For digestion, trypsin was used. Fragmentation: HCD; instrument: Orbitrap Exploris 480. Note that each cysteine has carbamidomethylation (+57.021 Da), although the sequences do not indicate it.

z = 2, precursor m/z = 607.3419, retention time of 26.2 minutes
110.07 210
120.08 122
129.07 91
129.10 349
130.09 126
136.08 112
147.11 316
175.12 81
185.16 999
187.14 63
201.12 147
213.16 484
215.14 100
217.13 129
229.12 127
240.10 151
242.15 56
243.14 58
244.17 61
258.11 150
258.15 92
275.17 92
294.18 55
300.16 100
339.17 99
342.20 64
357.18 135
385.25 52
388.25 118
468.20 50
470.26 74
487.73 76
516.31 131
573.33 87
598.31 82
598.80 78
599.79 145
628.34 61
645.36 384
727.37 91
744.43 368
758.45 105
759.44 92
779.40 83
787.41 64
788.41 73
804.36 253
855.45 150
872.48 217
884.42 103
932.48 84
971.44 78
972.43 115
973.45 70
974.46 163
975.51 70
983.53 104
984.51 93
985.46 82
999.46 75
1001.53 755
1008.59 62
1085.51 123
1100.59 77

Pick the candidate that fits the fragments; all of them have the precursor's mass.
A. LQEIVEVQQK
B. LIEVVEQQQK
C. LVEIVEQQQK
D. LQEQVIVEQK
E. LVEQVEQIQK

The answer is E. The matched b and y ions number 4 for A, 3 for B, 7 for C, 5 for D and 12 for E.

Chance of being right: 99%
Matched peaks: y1 (147.11), y2 (275.17), y3 (388.25), y4 (516.31), y5 (645.36), y6 (744.43), y7 (872.48), y8 (1001.53), y9 (1100.59), b2 (213.16), b3 (342.20), b4 (470.26), y1-H2O (129.10), y1-NH3 (130.09), y2-NH3 (258.15), y7-NH3 (855.45), y8-NH3 (984.51), a2 (185.16), internal VE-CO (201.12), internal VE (229.12), internal EQ-H2O (240.10), internal QI (242.15), internal EQ (258.11), internal VEQ-H2O (339.17), internal VEQ (357.18)